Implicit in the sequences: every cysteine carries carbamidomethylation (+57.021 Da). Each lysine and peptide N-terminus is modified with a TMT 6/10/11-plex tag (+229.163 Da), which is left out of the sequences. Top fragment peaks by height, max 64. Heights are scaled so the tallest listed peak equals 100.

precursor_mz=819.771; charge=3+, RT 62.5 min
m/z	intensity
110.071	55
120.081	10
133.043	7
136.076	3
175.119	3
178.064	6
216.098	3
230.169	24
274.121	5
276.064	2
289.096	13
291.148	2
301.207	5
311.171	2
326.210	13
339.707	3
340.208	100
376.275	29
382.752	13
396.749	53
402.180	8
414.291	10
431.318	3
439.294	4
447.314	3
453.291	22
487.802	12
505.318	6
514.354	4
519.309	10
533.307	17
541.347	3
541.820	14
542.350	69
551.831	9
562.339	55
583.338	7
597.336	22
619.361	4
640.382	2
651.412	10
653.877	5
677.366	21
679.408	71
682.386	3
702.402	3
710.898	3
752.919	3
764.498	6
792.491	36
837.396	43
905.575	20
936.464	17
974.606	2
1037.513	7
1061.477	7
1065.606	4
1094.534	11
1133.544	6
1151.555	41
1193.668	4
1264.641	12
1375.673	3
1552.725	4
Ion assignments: y1 +K (376.28) | y2 +E (505.32) | y3 +G (562.34) | y4 +D (677.37) | y5 +C (837.40) | y6 +V (936.46) | y7 +T (1037.51) | y8 +G (1094.53) | y9 +G (1151.56) | y10 +L (1264.64) | y12 +CQ (1552.73) | b1 +A (301.21) | b2 +L (414.29) | b3 +Q (542.35) | b4 +H (679.41) | b4 2+ (340.21) | b5 +I (792.49) | b5 2+ (396.75) | b6 +I (905.58) | b6 2+ (453.29) | b7 +C (1065.61) | b7 2+ (533.31) | b8 +Q (1193.67) | b8 2+ (597.34) | b9 2+ +L (653.88) | b10 2+ +G (682.39) | b11 2+ +G (710.90) | y9-H2O (1133.54) | y11-NH3 (1375.67) | a3 (514.35) | a4 (651.41) | a5 (764.50) | internal GGT (216.10) | internal IC (274.12) | internal CD (276.06) | internal CQ (289.10) | internal ICQ (402.18) | imm H (110.07) | imm C(cam) (133.04) | cleaved tag (230.17)
ID: ALQHIICQLGGTVCDGEK
Estimated confidence: high, 99%
Could also be: none
PTMs: only the fixed ones | Elemental formula: C99[13C]8H179N27[15N]2O32S2 | Calculated monoisotopic mass: 2456.2921 Da | Share of listed intensity explained: 86% | Bonds covered: 17 of 17 | Protein: Peroxisomal sarcosine oxidase (Pipox, Q9D826) | Location: 157-174 | Protein's organism: Mus musculus | Stretches of unproven order: none

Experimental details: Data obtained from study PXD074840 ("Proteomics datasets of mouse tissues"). Origin (species): Mus musculus. Digestion protease: trypsin. MS/MS on Orbitrap Exploris 240, fragmentation by HCD.